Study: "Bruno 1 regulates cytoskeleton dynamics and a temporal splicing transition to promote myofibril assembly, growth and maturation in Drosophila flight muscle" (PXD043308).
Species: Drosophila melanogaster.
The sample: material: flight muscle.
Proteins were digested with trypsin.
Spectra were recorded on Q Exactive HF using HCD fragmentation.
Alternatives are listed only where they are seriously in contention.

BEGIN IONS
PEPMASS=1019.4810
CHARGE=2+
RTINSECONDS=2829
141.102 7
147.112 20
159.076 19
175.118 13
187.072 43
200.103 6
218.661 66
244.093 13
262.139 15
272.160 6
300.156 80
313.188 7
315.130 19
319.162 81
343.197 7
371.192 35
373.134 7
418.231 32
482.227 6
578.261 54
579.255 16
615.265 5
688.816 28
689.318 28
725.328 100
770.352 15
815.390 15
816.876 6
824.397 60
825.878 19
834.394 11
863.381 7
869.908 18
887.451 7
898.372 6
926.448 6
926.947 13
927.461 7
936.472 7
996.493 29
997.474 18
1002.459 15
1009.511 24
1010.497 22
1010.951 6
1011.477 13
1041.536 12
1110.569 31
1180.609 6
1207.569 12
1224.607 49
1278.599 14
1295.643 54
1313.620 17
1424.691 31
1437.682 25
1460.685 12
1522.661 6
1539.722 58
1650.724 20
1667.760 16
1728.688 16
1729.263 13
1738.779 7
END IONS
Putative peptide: GELAQDEANTK[+57.0215]VFC[+57.0215]VGDK
Posterior probability: 0.90
Next best: nothing close
Mods: carbamidomethylation on K11 and carbamidomethylation on C14
Formula: C85H136N24O32S
Calculated monoisotopic mass: 2036.9473 Da
Share of listed intensity explained: 72%
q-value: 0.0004
Observed mass: 2036.947 Da
Order taken from the database: G1-E2
Marked peaks: 725.328 y6, 319.162 y3, 300.156 b3, 824.397 y7, 1539.722 y13, 578.261 y5, 1295.643 y11, 1224.607 y10, 187.072 b2, 371.192 b4, 418.231 y4, 1110.569 y9, 1424.691 y12, 1009.511 y8, 147.112 y1, 1650.724 y14-NH3, 315.130 internal AQD, 159.076 a2, 825.878 y14-NH3++, 869.908 y15++, 1313.620 b12, 1667.760 y14, 770.352 y13++, 262.139 y2, 1278.599 y11-NH3, 926.947 y16++ M+1, 244.093 internal QD, 1207.569 y10-NH3, 1460.685 b13, 834.394 y14++, 313.188 internal LAQ, 343.197 a4, 373.134 internal QDE, 200.103 internal AQ, 482.227 b5-NH3, 926.448 y16++, 272.160 a3